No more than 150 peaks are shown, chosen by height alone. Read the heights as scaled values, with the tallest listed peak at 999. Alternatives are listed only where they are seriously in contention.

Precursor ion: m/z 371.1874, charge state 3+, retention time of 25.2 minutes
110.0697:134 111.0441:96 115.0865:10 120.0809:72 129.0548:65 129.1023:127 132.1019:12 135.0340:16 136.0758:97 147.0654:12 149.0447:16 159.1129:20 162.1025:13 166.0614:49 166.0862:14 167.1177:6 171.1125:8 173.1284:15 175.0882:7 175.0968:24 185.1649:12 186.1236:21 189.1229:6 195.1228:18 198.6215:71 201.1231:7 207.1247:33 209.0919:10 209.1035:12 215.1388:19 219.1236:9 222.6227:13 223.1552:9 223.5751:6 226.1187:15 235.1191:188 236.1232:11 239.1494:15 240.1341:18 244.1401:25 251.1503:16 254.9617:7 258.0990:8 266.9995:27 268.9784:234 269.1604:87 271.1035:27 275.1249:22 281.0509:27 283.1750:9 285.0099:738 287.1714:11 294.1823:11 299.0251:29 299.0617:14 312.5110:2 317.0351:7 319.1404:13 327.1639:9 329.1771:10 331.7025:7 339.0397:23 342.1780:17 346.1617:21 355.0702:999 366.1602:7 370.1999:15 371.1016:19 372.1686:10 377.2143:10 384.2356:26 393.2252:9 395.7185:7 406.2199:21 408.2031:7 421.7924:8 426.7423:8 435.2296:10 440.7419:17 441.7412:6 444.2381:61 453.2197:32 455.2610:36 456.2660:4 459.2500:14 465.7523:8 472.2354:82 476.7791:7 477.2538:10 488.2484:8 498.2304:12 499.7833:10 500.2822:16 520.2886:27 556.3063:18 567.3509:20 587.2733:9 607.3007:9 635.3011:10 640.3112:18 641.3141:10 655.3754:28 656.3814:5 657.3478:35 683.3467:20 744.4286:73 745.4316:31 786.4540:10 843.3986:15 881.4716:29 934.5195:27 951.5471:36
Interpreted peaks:
imm(H) 110.0697
y1 132.1019
imm(Y) 136.0758
b2 244.1401
y2-H2O 251.1503
y2 269.1604
y8+++ 342.1780
y3 406.2199
a4 444.2381
b4 472.2354
y4 477.2538
a5 607.3007
b5 635.3011
y5 640.3112
y5 M+1 641.3141
b7 843.3986
Matches:
1. SRPMYAHHI - 0.90
Mods: none; Monoisotopic mass: 1110.5393 Da; Precursor mass error: +1.0 ppm; Explained intensity: 13%; Cleavages seen: 7 of 8; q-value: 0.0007; Protein: THO complex subunit 2 (THOC2, Q8NI27); Neutral mass: 1110.540 Da

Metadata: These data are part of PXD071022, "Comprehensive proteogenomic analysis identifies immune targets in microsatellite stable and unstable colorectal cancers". Species of origin: Homo sapiens. The sample: material: primary tumor tissue (colon); clinical group: colorectal adenocarcinoma; extract: HLA class I peptides (W6/32 immunoprecipitation). No enzymatic digestion preceded the measurement of these peptides. Mass spectrometer used: Orbitrap Ascend.